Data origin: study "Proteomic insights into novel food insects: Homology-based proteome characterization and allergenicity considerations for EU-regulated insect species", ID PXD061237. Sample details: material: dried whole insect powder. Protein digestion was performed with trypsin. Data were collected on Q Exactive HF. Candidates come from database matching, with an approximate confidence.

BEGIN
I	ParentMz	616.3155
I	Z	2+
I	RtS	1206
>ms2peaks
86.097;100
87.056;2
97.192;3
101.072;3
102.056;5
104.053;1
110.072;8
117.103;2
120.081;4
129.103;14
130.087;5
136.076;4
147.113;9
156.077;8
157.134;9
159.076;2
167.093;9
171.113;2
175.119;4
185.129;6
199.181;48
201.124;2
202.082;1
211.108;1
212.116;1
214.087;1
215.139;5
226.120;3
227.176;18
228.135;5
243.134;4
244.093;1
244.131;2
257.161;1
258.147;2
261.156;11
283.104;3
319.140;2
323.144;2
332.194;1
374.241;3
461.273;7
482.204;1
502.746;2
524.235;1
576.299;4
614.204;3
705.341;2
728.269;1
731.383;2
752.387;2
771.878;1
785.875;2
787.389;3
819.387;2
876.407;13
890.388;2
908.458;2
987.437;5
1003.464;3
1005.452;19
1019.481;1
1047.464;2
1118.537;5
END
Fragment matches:
y1 147.11
y2 261.16
y3 374.24
y4 461.27
y5 576.30
y6 705.34
y7 819.39
y8 876.41
y9 1005.45
y10 1118.54
b2 227.18
y1-H2O 129.10
y1-NH3 130.09
y2-NH3 244.13
y9-H2O 987.44
a2 199.18
internal SI 201.12
internal LE-CO 215.14
internal IN 228.14
internal LE 243.13
internal NE 244.09
immonium L/I 86.10
immonium N 87.06
immonium E 102.06
Top candidate: ILEGNEDSINK (almost certain)
Precursor error: +5.9 ppm; Matched intensity: 72%; Cleavages seen: 10 of 10; Precursor neutral mass: 1230.616 Da